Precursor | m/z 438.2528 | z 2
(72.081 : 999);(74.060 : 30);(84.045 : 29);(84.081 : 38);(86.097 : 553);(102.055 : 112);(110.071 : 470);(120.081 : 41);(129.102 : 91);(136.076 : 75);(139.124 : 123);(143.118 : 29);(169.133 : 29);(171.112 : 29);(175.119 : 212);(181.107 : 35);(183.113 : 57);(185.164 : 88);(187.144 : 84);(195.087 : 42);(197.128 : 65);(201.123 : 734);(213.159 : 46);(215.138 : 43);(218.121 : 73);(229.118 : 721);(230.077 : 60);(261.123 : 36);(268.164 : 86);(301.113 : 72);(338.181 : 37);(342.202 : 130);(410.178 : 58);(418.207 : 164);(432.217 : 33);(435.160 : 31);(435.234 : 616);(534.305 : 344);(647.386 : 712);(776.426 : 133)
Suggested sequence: VEIVPYR
Conf.: 99%
Modifications: none
Elemental formula: C41H66N10O11
Theoretical neutral mass: 874.4913 Da
Mass error: -0.2 ppm
Share of listed intensity explained: 79%
Backbone bonds with an ion: 6 of 6
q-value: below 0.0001
Protein: dihydroorotase (SMACR_05564, A0A8S8ZXF4)
Protein's organism: Sordaria macrospora
Measured neutral mass: 874.491 Da
Order not fixed by the main ion series: none
Fragment ions: 72.081 = immonium V, 84.045 = immonium E-H2O, 86.097 = immonium L/I, 102.055 = immonium E, 136.076 = immonium Y, 169.133 = internal VP-CO, 175.119 = y1, 185.164 = internal IV-CO, 197.128 = internal VP, 201.123 = a2, 213.159 = internal IV, 229.118 = b2, 261.123 = internal PY, 338.181 = y2, 342.202 = b3, 418.207 = y3-NH3, 435.234 = y3, 534.305 = y4, 647.386 = y5, 776.426 = y6

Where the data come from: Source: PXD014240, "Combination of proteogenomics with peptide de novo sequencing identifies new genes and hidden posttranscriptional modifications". Sample origin: Sordaria macrospora. Recorded for this sample: strain: R19027 (wild type); genotype: wild type; genome: PRJNA391581; material: mycelium; time: 7 days; medium: BMM liquid medium; method: trypsin digestion, pH 8. Proteolysis: trypsin.